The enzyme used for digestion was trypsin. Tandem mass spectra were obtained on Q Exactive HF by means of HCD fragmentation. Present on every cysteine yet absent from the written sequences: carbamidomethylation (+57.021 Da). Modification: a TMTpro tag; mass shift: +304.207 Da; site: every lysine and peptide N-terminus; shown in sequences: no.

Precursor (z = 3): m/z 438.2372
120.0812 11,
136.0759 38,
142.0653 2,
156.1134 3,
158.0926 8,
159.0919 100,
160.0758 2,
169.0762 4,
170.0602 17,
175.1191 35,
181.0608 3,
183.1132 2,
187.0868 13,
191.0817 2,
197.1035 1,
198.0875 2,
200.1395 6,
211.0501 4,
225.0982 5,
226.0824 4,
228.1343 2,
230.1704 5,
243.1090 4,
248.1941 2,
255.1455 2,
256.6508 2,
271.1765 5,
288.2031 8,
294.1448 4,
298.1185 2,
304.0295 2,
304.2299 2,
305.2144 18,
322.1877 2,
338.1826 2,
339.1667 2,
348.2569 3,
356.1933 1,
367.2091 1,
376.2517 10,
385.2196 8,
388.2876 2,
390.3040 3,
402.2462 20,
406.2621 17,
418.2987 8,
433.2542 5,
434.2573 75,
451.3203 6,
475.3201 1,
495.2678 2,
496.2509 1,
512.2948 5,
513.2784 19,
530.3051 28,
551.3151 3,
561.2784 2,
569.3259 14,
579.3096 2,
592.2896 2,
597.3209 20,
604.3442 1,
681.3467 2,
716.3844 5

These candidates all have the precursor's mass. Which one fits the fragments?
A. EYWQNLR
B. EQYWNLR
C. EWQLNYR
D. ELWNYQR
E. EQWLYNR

A = EYWQNLR. b and y ions with a match: 7 for A, 4 for B, 3 for C, 2 for D and 2 for E.

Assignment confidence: 0.99
Annotated peaks: 136.0759: imm. Y | 158.0926: y1-NH3 | 159.0919: imm. W | 175.1191: y1 | 200.1395: internal NL-CO | 228.1343: internal NL | 243.1090: internal QN | 271.1765: y2-NH3 | 288.2031: y2 | 305.2144: tag ion | 356.1933: internal QNL | 385.2196: y3-NH3 | 402.2462: y3 | 406.2621: a1 | 434.2573: b1 | 512.2948: y4-H2O | 513.2784: y4-NH3 | 530.3051: y4 | 569.3259: a2 | 579.3096: b2-H2O | 597.3209: b2 | 716.3844: y5